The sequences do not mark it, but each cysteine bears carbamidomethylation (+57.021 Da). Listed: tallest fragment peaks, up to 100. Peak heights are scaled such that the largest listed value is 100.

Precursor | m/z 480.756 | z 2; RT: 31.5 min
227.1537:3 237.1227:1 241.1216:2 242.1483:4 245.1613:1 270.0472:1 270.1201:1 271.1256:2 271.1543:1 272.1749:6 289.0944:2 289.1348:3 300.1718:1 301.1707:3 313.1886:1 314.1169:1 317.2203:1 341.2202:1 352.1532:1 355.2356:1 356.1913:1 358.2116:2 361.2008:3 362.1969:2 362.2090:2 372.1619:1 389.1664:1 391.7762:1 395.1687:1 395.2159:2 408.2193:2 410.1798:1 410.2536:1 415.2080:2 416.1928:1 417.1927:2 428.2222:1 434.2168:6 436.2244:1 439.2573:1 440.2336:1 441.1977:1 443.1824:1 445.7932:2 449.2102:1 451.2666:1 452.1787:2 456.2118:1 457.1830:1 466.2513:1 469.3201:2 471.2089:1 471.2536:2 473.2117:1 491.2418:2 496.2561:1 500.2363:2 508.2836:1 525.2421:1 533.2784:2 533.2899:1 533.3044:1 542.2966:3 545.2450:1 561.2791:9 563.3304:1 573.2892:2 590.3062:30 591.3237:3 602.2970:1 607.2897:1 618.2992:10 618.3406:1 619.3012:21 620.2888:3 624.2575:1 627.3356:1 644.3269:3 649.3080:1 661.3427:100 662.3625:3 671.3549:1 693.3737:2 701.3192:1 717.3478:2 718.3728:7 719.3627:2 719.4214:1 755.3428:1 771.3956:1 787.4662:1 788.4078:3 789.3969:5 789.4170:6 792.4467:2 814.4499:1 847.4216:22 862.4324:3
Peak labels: 434.2168: y3, 533.2899: y4, 590.3062: y5, 661.3427: y6, 847.4216: y7, 300.1718: b2, 289.1348: y2-17, 417.1927: y3-17, 272.1749: a2, 356.1913: internal AGVQ, 416.1928: internal GVQM
Peptide: IWAGVQMR, near certain, 99%
Mods: none
Calculated mass: 959.5011 Da
Share of listed intensity explained: 48%
Cleavages seen: 5 of 7
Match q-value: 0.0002
Source protein: NADH-quinone oxidoreductase subunit H (nuoH, Q9A6Y1)
Residues: 41-48
Species: Caulobacter vibrioides
Observed mass: 959.497 Da

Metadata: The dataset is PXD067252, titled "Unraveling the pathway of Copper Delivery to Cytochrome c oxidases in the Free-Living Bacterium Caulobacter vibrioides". Source organism: Caulobacter vibrioides NA1000. Sample conditions: strain: NA1000; material: whole cells. Enzymatic digestion was performed using trypsin. MS/MS acquired on timsTOF Pro.